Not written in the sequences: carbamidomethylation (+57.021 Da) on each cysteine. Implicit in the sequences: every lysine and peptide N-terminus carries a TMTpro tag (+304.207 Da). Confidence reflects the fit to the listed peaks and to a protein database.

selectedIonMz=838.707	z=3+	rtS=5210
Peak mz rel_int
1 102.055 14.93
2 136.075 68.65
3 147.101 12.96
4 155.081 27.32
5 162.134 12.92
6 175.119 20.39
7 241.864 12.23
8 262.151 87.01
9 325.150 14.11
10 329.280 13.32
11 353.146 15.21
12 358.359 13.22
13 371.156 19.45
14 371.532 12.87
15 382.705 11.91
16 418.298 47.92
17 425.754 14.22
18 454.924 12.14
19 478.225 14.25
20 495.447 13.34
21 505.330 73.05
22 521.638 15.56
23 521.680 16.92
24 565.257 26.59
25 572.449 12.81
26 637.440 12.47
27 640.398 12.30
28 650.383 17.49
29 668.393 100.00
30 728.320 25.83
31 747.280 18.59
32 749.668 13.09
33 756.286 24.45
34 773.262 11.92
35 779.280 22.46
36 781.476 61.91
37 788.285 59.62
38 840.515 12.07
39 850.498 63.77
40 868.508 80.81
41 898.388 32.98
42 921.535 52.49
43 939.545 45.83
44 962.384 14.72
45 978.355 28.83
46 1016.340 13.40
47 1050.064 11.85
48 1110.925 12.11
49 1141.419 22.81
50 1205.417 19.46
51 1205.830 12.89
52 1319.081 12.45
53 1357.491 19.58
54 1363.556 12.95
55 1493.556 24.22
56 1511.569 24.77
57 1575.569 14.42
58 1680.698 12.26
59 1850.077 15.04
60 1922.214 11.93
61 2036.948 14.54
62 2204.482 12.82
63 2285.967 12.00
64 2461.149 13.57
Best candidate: LSYLSAPGSEY[+79.9663]SM[+15.9949]YSTDSR, 0.99
PTMs: phosphorylation on Y11 and oxidation on M13 | Monoisotopic mass: 2513.0994 Da | Protein match: Tight junction protein 1 (TJP1, Q07157) | Precursor neutral mass: 2513.099 Da | Residues the ladder does not order: P7-E10, S12-M13, T16-D17
Marked peaks: {"175.119": "y1", "262.151": "y2", "478.225": "y4", "565.257": "y5", "728.320": "y6", "962.384": "y8", "1205.417": "y9", "1575.569": "y13", "788.285": "y13^2", "418.298": "b1", "505.330": "b2", "668.393": "b3", "781.476": "b4", "868.508": "b5", "939.545": "b6", "898.388": "y8-CH4SO", "1141.419": "y9-CH4SO", "1357.491": "y11-CH4SO", "1511.569": "y13-CH4SO", "756.286": "y13-CH4SO^2", "779.280": "y13-H2O^2", "650.383": "b3-H2O", "850.498": "b5-H2O", "921.535": "b6-H2O", "640.398": "a3", "840.515": "a5", "155.081": "int. PG", "371.156": "int. PGSE", "102.055": "immonium E", "136.075": "immonium Y"}

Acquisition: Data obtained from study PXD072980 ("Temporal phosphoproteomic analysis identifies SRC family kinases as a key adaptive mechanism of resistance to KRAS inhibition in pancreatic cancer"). Origin (species): Homo sapiens. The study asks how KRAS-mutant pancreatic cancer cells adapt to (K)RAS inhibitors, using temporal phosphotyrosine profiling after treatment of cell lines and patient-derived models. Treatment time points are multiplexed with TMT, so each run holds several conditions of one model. Sample conditions: strain: SU.86.86; material: pancreatic cancer cells. Protease for the digest: trypsin. Instrument: Orbitrap Exploris 480; fragmentation: HCD.